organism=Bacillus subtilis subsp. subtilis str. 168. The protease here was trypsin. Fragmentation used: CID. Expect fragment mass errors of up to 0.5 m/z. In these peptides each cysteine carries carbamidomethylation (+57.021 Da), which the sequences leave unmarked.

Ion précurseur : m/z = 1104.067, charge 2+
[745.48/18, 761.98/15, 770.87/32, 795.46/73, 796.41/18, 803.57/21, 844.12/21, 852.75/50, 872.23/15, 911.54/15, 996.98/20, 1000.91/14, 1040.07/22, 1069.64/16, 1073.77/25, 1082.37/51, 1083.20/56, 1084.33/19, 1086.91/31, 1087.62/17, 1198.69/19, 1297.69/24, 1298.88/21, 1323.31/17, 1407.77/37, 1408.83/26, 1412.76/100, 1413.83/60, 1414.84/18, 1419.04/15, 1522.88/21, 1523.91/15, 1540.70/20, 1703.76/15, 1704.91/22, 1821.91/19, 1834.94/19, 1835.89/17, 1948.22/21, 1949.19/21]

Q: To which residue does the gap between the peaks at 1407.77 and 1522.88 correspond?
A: For a gap of 115.11, the match is aspartate (D), with residue mass 115.03.

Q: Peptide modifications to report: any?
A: No modifications to list.

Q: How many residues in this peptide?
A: 19 residues.

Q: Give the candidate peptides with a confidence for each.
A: TNAVAVEDLREVDQYMLIK
Posterior probability: 0.90
Alternatives: none

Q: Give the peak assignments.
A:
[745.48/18 n/a, 761.98/15 y12^2+ or b14-H2O^2+, 770.87/32 b14^2+, 795.46/73 y6, 796.41/18 y6 iso1, 803.57/21 n/a, 844.12/21 n/a, 852.75/50 b15^2+, 872.23/15 n/a, 911.54/15 y15^2+, 996.98/20 n/a, 1000.91/14 n/a, 1040.07/22 n/a, 1069.64/16 b10, 1073.77/25 n/a, 1082.37/51 n/a, 1083.20/56 n/a, 1084.33/19 n/a, 1086.91/31 n/a, 1087.62/17 n/a, 1198.69/19 b11, 1297.69/24 b12, 1298.88/21 b12 iso1, 1323.31/17 n/a, 1407.77/37 y11, 1408.83/26 y11 iso1, 1412.76/100 b13, 1413.83/60 b13 iso1, 1414.84/18 n/a, 1419.04/15 n/a, 1522.88/21 y12, 1523.91/15 y12 iso1, 1540.70/20 b14, 1703.76/15 b15, 1704.91/22 n/a, 1821.91/19 y15, 1834.94/19 b16, 1835.89/17 b16 iso1, 1948.22/21 n/a, 1949.19/21 n/a]

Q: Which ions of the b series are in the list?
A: b10, b11, b12, b13, b14, b15 and b16.

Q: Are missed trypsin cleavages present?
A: 1 (after R10).